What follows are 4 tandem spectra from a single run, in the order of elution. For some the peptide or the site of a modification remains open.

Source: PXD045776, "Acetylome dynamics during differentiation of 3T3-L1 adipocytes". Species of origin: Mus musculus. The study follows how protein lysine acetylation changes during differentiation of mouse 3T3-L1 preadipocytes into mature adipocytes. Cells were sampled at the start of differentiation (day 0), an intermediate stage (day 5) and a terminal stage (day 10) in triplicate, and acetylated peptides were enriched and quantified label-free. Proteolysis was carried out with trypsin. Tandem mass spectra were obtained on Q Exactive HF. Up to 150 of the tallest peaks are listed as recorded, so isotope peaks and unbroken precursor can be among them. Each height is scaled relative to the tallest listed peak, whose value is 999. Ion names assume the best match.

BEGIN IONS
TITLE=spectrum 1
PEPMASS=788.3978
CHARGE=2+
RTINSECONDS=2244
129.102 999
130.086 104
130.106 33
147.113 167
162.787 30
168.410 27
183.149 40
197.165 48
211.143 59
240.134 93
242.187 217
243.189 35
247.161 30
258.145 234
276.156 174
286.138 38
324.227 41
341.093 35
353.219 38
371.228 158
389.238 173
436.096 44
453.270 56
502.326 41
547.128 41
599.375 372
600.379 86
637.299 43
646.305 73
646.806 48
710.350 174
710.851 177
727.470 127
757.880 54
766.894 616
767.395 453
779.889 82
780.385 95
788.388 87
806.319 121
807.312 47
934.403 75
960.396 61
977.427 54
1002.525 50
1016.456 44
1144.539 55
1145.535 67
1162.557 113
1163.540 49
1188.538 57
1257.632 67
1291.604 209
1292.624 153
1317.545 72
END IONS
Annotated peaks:
- 147.113: y1 +K
- 276.156: y2 +E
- 389.238: y3 +L
- 502.326: y4 +L
- 599.375: y5 +P
- 727.470: y6 +K
- 1002.525: y8 +C(cam)D
- 1162.557: y9 +C(cam)
- 1291.604: y10 +E
- 646.305: y10++
- 129.102: y1-H2O
- 130.086: y1-NH3
- 258.145: y2-H2O
- 371.228: y3-H2O
- 1144.539: y9-H2O
- 1145.535: y9-NH3
- 637.299: y10-H2O++
- 324.227: int(PLL)
- 436.096: int(C(cam)C(cam)D)
- 453.270: int(PLLE)
- 130.106: y1-H2O isotope
- 600.379: y5 isotope
- 646.806: y10++ isotope
Leading candidate: LK(ac)EC(cam)C(cam)DKPLLEK at M+1
Match confidence: tentative
Not ruled out: (ac)-LKEC(cam)C(cam)DKPLLEK at M+1 [doubtful]
Positional isomers that this scan does not fully resolve.
Source protein: Albumin (ALB, P02769)
Taxon: Bos taurus

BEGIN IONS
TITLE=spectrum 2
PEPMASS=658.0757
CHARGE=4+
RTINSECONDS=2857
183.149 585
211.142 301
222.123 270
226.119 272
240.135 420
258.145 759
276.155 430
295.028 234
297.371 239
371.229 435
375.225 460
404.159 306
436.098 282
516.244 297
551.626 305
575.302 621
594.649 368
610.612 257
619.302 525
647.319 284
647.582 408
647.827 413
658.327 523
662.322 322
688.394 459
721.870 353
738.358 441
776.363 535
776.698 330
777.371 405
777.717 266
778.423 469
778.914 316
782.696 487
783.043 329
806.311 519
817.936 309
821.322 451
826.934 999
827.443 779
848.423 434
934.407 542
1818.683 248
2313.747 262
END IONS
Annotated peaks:
- 276.155: y2 +EK
- 375.225: y3 +V
- 575.302: y5 +AE
- 688.394: y6 +I
- 848.423: y7 +C(cam)
- 721.870: y12++
- 778.423: y13++ +L
- 826.934: y14++ +P
- 551.626: y14+++
- 371.229: b3 +LKE
- 806.311: b6 +C(cam)C(cam)D
- 258.145: y2-H2O
- 817.936: y14-H2O++
- 183.149: int(PL-CO)
- 211.142: int(PL)
- 436.098: int(C(cam)C(cam)D)
- 827.443: y14++ isotope
Leading candidate: LKEC(cam)C(cam)DK(ac)PLLEKSHC(cam)IAEVEK at M+1
Match confidence: fairly confident
Source protein: Albumin (ALB, P02769)
Taxon: Bos taurus

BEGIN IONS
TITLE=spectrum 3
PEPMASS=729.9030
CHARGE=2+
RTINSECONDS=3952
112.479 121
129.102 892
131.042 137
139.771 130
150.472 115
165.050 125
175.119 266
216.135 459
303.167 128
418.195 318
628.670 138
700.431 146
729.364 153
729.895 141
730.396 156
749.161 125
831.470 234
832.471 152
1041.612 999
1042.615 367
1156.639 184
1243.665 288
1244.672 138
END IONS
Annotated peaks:
- 175.119: y1 +R
- 700.431: y5
- 831.470: y6 +M
- 1041.612: y8 +PI
- 1156.639: y9 +D
- 1243.665: y10 +S
- 216.135: b2 +SK
- 303.167: b3 +S
- 418.195: b4 +D
- 832.471: y6 isotope
- 1042.615: y8 isotope
- 1244.672: y10 isotope
Leading candidate: SKSDPIMLLK(prop)DR
Match confidence: fairly confident
Source protein: Pyruvate dehydrogenase E1 component subunit alpha, somatic form, mitochondrial (Pdha1, P35486)
Taxon: Mus musculus

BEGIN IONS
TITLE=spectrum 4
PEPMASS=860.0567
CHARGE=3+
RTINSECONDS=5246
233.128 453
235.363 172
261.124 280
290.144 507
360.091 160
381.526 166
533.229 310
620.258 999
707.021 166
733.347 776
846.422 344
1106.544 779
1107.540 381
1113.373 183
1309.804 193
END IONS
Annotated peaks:
- 290.144: y2 +DR
- 533.229: y5 +GAD
- 620.258: y6 +S
- 733.347: y7 +I
- 846.422: y8 +L
- 1106.544: y10 +PY
- 233.128: int(PY-CO)
- 261.124: int(PY)
- 1107.540: y10 isotope
Leading candidate: GVNC(cam)IDYYSGGDK(ac)PYLISGADDR at M+1
Match confidence: fairly confident
Source protein: Coatomer subunit beta' (Copb2, O55029)
Taxon: Mus musculus